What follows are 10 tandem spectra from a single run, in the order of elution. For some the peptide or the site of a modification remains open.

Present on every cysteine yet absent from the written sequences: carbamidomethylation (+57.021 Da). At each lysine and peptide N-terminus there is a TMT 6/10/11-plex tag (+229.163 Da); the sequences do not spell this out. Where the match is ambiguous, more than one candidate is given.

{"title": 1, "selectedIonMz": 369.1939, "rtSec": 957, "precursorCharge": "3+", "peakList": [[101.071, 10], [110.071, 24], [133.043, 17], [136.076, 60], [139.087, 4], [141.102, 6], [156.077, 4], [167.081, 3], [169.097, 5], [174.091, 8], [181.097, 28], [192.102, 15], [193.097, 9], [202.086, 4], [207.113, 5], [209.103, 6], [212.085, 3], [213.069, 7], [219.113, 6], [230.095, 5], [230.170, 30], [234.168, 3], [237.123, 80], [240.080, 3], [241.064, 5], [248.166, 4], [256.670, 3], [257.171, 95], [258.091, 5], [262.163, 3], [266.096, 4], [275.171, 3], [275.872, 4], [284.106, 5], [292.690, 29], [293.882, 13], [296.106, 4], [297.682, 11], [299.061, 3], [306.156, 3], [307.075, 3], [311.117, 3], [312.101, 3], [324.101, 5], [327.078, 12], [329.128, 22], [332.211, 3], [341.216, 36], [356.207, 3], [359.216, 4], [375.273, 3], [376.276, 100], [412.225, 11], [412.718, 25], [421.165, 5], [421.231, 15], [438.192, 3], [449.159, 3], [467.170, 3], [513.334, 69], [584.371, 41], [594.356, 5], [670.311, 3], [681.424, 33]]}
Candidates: no peptide assigned

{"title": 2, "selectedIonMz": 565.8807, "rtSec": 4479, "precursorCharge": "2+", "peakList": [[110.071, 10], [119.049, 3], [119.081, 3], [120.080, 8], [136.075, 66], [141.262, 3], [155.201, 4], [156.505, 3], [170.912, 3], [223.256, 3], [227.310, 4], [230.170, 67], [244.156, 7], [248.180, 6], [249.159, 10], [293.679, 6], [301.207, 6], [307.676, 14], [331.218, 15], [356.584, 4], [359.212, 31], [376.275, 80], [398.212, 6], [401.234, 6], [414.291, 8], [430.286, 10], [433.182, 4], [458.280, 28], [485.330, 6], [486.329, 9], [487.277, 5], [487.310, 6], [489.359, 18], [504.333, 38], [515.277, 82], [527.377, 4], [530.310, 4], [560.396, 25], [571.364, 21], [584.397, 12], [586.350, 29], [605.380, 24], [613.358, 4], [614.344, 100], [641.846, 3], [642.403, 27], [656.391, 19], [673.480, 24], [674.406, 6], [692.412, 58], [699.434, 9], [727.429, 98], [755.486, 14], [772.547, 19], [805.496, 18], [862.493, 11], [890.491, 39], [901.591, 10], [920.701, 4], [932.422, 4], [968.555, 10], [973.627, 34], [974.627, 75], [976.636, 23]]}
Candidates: no confident match

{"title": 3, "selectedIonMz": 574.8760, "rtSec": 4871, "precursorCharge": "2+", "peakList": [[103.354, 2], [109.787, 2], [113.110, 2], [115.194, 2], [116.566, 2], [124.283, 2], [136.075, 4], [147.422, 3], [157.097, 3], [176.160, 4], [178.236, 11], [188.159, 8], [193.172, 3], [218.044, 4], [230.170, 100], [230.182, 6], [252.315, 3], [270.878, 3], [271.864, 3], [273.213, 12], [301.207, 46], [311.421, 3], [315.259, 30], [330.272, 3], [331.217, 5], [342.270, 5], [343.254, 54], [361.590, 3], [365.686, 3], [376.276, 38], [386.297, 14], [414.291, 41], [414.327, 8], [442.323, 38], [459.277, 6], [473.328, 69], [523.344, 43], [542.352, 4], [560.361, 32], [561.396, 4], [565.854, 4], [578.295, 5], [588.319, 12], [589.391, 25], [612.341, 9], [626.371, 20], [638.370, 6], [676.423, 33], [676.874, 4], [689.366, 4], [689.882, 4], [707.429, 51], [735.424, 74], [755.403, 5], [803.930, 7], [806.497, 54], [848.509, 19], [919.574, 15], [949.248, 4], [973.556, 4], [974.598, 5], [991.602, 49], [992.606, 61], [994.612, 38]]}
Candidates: no reliable match

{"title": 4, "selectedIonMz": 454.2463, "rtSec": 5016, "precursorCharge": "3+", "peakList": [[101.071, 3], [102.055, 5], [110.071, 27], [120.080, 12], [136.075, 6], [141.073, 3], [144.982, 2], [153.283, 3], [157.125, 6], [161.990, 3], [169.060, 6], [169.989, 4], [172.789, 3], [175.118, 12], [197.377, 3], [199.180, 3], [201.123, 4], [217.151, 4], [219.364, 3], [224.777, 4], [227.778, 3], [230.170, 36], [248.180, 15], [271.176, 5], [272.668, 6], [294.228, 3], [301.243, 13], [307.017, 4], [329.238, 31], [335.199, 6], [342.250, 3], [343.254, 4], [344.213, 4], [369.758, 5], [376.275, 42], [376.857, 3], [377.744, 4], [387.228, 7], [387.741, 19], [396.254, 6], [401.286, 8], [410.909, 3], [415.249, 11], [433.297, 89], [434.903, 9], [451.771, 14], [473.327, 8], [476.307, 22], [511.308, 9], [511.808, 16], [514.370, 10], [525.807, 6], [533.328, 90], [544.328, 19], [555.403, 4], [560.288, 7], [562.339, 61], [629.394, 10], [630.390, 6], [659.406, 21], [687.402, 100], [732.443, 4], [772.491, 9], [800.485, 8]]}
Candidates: no reliable match

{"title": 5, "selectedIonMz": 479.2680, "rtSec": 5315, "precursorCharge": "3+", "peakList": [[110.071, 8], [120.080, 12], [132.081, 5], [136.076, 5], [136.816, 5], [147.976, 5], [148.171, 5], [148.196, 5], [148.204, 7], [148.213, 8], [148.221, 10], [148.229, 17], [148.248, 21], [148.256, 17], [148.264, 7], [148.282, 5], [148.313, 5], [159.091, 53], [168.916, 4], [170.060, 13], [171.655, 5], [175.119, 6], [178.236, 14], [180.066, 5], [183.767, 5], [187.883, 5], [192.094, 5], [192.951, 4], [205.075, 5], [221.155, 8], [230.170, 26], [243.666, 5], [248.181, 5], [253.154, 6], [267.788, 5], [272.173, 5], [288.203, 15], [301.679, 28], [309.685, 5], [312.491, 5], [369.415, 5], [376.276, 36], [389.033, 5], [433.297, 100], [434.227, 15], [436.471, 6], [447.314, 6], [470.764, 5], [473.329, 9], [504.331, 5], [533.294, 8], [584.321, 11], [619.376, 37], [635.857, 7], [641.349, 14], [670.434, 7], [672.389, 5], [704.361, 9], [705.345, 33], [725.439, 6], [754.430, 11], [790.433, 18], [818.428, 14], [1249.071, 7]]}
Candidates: no peptide assigned

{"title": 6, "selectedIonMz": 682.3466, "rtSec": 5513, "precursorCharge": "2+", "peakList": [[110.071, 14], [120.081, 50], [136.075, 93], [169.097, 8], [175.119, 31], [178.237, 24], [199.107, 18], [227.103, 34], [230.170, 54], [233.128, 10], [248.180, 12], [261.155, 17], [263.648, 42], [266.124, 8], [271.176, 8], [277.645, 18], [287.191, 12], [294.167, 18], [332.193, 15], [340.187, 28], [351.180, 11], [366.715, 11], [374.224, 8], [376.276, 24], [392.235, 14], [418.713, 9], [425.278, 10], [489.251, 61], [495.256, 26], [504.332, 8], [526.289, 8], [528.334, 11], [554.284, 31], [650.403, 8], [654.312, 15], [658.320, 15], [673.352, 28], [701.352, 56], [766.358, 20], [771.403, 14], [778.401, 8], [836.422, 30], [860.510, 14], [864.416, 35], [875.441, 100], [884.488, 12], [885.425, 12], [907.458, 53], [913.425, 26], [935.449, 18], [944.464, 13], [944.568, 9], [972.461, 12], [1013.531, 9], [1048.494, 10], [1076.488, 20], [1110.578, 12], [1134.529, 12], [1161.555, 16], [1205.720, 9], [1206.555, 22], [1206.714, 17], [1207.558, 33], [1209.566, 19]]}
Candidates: no confident match

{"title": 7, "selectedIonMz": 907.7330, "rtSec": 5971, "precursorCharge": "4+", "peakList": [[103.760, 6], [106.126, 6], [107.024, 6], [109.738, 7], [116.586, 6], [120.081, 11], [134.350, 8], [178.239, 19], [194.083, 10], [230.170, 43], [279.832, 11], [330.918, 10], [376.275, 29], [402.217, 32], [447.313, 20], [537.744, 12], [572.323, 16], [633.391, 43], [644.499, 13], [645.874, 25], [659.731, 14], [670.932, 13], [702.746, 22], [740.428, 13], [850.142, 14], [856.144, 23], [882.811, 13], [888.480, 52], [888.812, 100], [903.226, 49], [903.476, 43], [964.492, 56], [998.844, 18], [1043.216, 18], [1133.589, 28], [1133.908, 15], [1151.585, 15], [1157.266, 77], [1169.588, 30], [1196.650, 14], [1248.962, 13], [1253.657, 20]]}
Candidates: no peptide assigned

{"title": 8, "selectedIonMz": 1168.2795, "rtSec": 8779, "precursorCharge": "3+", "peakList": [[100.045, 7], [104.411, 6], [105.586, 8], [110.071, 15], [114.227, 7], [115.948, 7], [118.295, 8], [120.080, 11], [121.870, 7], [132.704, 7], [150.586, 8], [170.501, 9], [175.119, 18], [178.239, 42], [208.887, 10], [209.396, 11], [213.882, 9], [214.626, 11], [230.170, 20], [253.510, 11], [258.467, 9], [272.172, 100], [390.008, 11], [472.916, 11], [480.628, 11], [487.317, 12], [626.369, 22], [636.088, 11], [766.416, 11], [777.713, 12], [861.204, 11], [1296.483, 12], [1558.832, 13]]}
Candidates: none found

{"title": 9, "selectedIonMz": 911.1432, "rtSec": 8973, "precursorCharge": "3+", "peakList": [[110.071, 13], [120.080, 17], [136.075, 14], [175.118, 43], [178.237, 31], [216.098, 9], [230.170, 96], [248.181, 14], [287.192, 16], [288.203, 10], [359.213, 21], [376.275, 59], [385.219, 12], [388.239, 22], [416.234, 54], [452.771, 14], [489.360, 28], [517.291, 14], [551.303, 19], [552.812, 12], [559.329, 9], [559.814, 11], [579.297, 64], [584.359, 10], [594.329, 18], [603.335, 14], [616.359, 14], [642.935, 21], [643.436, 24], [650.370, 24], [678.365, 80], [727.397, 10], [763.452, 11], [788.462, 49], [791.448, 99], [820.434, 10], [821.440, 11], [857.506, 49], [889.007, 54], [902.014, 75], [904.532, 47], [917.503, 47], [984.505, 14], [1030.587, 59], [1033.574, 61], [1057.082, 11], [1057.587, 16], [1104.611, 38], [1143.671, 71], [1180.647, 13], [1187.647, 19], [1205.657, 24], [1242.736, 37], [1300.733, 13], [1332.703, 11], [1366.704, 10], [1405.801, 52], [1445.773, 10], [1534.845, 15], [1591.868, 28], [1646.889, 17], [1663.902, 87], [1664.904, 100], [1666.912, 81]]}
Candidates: not identified

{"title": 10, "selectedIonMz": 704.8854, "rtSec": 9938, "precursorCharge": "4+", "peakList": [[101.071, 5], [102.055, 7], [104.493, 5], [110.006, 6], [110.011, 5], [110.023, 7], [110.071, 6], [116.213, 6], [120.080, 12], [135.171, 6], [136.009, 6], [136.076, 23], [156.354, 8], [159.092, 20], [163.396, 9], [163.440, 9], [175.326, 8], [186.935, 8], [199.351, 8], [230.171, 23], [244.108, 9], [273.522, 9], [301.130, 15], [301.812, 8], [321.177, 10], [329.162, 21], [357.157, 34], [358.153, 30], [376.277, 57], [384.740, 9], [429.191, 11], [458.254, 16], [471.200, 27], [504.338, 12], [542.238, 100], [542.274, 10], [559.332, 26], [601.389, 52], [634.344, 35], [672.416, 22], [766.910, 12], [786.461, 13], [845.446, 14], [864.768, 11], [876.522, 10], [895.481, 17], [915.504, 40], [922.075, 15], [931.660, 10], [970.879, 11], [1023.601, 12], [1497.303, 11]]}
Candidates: not identified

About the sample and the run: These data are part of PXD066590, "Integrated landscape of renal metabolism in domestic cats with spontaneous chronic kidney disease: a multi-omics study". The origin of the sample is Felis catus. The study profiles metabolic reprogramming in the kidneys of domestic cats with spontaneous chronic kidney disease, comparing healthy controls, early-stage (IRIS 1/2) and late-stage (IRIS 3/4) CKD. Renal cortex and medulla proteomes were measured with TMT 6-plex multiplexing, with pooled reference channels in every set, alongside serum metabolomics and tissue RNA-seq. Sample details: material: kidney medulla. Proteins were proteolysed with trypsin. Instrument = Orbitrap Fusion Lumos.